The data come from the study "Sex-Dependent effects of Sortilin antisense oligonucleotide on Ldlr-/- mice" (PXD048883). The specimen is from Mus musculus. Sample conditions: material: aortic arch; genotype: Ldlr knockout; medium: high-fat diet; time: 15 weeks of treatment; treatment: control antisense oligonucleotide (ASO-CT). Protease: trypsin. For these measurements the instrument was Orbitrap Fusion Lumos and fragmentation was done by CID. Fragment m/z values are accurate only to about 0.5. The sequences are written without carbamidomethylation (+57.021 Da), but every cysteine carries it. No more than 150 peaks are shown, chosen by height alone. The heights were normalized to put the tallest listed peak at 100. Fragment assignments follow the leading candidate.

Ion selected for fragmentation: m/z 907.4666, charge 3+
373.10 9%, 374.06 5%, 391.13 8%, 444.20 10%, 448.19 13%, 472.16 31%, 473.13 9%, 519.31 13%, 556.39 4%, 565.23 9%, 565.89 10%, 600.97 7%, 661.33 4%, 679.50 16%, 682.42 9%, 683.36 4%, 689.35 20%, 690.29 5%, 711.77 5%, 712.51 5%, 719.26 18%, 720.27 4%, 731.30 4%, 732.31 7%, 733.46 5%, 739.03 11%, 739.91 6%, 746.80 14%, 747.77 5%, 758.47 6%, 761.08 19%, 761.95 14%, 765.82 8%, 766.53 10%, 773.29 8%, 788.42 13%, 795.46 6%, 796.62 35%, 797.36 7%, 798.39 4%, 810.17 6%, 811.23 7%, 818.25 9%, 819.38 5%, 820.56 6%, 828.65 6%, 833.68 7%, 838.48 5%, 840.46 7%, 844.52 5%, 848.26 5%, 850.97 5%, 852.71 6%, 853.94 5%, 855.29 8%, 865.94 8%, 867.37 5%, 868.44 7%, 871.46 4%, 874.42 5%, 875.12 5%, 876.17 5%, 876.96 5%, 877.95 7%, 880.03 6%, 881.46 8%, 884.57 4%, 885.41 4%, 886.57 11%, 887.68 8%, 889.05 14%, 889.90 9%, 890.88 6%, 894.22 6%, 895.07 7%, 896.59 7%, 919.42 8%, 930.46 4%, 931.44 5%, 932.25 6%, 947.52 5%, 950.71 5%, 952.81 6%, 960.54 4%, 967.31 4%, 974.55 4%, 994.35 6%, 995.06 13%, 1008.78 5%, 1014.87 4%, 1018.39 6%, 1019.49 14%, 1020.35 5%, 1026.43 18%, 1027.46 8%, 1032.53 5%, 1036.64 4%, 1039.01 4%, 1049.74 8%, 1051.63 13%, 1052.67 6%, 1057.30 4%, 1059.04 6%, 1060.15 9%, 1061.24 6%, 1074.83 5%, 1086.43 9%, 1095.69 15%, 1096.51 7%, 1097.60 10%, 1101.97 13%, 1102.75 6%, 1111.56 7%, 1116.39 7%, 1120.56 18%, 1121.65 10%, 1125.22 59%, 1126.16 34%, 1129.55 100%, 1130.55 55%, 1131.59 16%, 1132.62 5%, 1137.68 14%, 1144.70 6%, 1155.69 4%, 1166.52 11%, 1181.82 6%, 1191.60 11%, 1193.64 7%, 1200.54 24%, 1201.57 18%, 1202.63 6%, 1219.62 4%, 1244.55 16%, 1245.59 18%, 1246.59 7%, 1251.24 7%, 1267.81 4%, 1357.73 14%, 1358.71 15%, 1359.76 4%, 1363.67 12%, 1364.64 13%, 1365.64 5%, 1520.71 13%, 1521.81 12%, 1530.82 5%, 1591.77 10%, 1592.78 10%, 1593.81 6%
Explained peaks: b3 (373.10); y3 (391.13); a4 (444.20); y4 (448.19); b4 (472.16); b4+i (473.13); y5 (519.31); y11²⁺ (565.23); b13²⁺ (679.50); y13²⁺ (682.42); y7 (689.35); y7+i (690.29); y14²⁺ (739.03); b14²⁺ (761.08); y15²⁺ (795.46); b15²⁺ (796.62); y8 (818.25); y8+i (819.38); b9 (855.29); y9 (919.42); b10 (1018.39); y10 (1032.53); y11-H2O (1111.56); y22²⁺ (1125.22); y11 (1129.55); y11+i (1130.55); y12 (1200.54); y12+i (1201.57); b12 (1244.55); b13 (1357.73); b13+i (1358.71); y13 (1363.67); y13+i (1364.64); b14 (1520.71); b14+i (1521.81); b15 (1591.77); b15+i (1592.78)
Assignment: WDAVPGATGYLILYAPLTEGLAGDEK
Confidence: confident
Runners-up: n/a
Calculated mass: 2719.3745 Da
Precursor error: +1.3 ppm
Share of listed intensity explained: 43%
Backbone bonds with an ion: 16 of 25
Neutral mass: 2719.378 Da
Residues whose order the peaks leave open: W1-A3, P5-G9, G20-L21, D24-K26